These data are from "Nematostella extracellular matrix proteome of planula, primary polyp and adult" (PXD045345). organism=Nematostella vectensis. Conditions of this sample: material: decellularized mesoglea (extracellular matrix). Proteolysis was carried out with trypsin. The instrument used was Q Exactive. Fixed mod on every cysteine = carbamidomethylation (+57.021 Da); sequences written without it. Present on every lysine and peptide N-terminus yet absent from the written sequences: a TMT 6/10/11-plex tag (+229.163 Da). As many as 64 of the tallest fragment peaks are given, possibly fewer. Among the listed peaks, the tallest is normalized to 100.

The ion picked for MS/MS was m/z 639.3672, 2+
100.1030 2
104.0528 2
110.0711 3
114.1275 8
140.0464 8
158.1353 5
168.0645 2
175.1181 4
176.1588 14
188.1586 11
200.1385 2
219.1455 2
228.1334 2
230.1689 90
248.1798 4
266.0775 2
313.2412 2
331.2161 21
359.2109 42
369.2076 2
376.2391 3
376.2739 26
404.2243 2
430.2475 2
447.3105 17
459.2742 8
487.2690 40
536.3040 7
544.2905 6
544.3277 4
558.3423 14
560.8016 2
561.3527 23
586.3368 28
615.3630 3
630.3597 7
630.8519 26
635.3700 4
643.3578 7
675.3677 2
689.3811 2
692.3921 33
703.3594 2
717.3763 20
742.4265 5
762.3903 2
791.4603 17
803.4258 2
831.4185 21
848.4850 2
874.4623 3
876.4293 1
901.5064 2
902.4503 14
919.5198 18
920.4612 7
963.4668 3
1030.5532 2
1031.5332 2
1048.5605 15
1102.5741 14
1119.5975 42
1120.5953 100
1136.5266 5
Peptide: EQVMNAK
Est. probability: 98%
Modifications: only the fixed ones | Monoisotopic mass: 1276.7215 Da | Precursor error: -1.3 ppm | From protein: CYRIA/CYRIB Rac1 binding domain-containing protein (NEMVEDRAFT_v1g242616, A7S3J0) | Residues: 1219-1225 | Neutral mass: 1276.720 Da | Order not fixed by the main ion series: none
Identified fragments:
y1: 376.27
y2: 447.31
y3: 561.35
y4: 692.39
y5: 791.46
y6: 919.52
b1: 359.21
b2: 487.27
b3: 586.34
b4: 717.38
b5: 831.42
b6: 902.45
y3-NH3: 544.33
y4-NH3: 675.37
a1: 331.22
a2: 459.27
a3: 558.34
a4: 689.38
a5: 803.43
a6: 874.46
precursor-H2O²⁺: 630.36
precursor-NH3²⁺: 630.85
QV-CO internal: 200.14
QV internal: 228.13
M immonium: 104.05
tag ion: 230.17